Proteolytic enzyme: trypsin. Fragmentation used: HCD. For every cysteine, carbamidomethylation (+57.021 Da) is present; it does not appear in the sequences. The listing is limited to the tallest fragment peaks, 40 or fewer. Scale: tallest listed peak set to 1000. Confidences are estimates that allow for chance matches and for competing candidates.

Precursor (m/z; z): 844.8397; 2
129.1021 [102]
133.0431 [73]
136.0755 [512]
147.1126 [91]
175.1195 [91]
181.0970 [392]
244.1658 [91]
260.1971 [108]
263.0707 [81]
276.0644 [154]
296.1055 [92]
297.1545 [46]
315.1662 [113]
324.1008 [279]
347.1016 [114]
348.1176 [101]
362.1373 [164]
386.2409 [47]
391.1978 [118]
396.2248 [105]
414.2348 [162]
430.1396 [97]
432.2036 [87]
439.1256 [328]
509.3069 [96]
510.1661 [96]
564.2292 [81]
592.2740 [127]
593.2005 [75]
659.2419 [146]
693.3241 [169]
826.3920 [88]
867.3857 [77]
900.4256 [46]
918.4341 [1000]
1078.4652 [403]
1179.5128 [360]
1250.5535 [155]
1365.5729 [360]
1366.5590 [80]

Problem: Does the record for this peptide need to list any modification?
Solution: None to report.

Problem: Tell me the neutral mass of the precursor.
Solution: First m/z − 1.00728, then × 2: 1687.665 Da.

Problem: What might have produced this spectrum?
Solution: YCDATCPQTCGDLK
Reliability: 99%

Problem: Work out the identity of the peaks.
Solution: y1-H2O at 129.1021, imm C(cam) at 133.0431, imm Y at 136.0755, y1 at 147.1126, y2 at 260.1971, CD internal at 276.0644, a2 at 296.1055, b2 at 324.1008, CDA internal at 347.1016, y4-H2O at 414.2348, b3 at 439.1256, b4 at 510.1661, y5 at 592.2740, b5-H2O at 593.2005, PQTCGD internal at 659.2419, y6 at 693.3241, y8-H2O at 900.4256, y8 at 918.4341, y9 at 1078.4652, y10 at 1179.5128, y11 at 1250.5535, y12 at 1365.5729

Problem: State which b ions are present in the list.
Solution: b2, b3 and b4.